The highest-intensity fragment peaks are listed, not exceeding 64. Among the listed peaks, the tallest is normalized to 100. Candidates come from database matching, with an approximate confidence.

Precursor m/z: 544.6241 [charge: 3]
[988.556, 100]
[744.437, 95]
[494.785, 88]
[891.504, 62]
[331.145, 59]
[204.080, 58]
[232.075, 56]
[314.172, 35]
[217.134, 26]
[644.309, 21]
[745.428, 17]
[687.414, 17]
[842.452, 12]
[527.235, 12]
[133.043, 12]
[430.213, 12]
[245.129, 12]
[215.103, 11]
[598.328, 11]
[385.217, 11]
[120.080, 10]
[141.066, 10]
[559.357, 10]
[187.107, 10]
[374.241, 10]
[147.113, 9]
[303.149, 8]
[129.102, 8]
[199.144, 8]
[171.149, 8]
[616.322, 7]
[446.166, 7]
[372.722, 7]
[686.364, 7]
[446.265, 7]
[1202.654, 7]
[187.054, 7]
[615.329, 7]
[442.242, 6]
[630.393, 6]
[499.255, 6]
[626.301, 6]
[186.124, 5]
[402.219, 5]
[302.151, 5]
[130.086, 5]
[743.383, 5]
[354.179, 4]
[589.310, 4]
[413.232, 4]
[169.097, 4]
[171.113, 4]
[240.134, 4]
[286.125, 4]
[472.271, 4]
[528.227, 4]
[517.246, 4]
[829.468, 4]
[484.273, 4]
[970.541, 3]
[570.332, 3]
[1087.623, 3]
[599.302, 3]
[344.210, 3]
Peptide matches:
1. C(cam)AVVDVPFGGAK(cam)AGVK (confidence 0.90)
Mods: carbamidomethylation on C1 and carbamidomethylation on K12 | Monoisotopic mass: 1630.8501 Da | Precursor mass error: +0.2 ppm | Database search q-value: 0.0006 | Source protein: Glutamate dehydrogenase 1, mitochondrial (Glud1, P26443) | Residues: 172-187 | Taxon: Mus musculus | Stretches of unproven order: C1-A2, A13-V15
Peak identities: [(120.08, "immonium F"), (129.10, "y1-H2O"), (130.09, "y1-NH3"), (133.04, "a1"), (147.11, "y1"), (171.11, "int. AV"), (171.15, "int. VV-CO"), (187.11, "int. VD-CO"), (199.14, "int. VV"), (204.08, "a2"), (215.10, "int. VD"), (217.13, "int. PF-CO"), (232.08, "b2"), (245.13, "int. PF"), (302.15, "int. PFG"), (303.15, "a3"), (314.17, "int. VVD"), (331.15, "b3"), (344.21, "y7++"), (372.72, "y8++"), (374.24, "y4"), (385.22, "int. GAK(cam)A"), (402.22, "a4"), (430.21, "b4"), (494.79, "y10++"), (527.24, "b5-H2O"), (559.36, "y5"), (615.33, "int. PFGGAK(cam)"), (626.30, "b6-H2O"), (630.39, "y6"), (644.31, "b6"), (687.41, "y7"), (743.38, "b15++"), (744.44, "y8"), (891.50, "y9"), (988.56, "y10"), (1087.62, "y11"), (1202.65, "y12")]

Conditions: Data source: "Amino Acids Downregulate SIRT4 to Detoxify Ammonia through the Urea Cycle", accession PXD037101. This one is from Mus musculus. Sample details: material: liver; extract: carbamyl-lysine peptide immunoenrichment. The peptides result from digestion with trypsin. Spectra from Orbitrap Fusion Lumos, fragmentation method HCD.